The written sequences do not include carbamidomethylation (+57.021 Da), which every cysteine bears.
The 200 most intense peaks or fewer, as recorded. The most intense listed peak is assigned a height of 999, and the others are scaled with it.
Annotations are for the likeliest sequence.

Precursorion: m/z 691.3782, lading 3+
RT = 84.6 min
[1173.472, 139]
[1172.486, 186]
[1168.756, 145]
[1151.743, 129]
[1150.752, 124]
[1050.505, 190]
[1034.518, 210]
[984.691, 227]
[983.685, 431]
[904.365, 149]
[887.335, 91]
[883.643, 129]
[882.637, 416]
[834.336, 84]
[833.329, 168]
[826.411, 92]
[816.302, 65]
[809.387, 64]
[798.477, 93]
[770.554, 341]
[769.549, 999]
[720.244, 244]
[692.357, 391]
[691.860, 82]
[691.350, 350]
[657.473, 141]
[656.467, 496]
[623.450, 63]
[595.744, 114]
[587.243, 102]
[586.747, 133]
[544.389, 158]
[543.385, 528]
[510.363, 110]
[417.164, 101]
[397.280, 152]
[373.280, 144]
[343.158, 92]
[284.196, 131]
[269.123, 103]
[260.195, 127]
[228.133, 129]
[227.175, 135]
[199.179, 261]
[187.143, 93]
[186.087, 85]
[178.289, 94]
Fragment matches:
- internal GQ, 186.087
- y3^2+, 187.143
- internal IL-CO, 199.179
- internal IL, 227.175
- b2, 228.133
- y2, 260.195
- internal LLG, 284.196
- b3, 343.158
- y3, 373.280
- internal ILLG, 397.280
- y5, 543.385
- y5 13C, 544.389
- y6, 656.467
- y6 13C, 657.473
- b6, 720.244
- y7, 769.549
- y7 13C, 770.554
- b7-NH3, 816.302
- b7, 833.329
- b7 13C, 834.336
- y8, 882.637
- y8 13C, 883.643
- b8-NH3, 887.335
- b8, 904.365
- y9, 983.685
- y9 13C, 984.691
- y11-H2O, 1150.752
- y11-NH3, 1151.743
- y11, 1168.756
- b11-H2O, 1172.486
- b11-NH3, 1173.472
Proposed sequence: LNDCGCLAGQTILLGILLK
How sure: 0.99
Elemental formula: C90H158N24O27S2
Protein match: Phosphorylase b kinase regulatory subunit beta (Phkb, Q7TSH2)
Location: 723-741
Measured neutral mass: 2071.113 Da
Residues the ladder does not order: L1-N2, C4-C6, G9-Q10, G15-I16, L18-K19

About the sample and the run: Sample organism: Mus musculus. Recorded for this sample: material: tibialis anterior muscle (pooled); extract: diGly (K-ε-GG) ubiquitin remnant peptide enrichment. The proteins were cleaved with trypsin. Fragmentation: HCD; instrument: Orbitrap Fusion Lumos.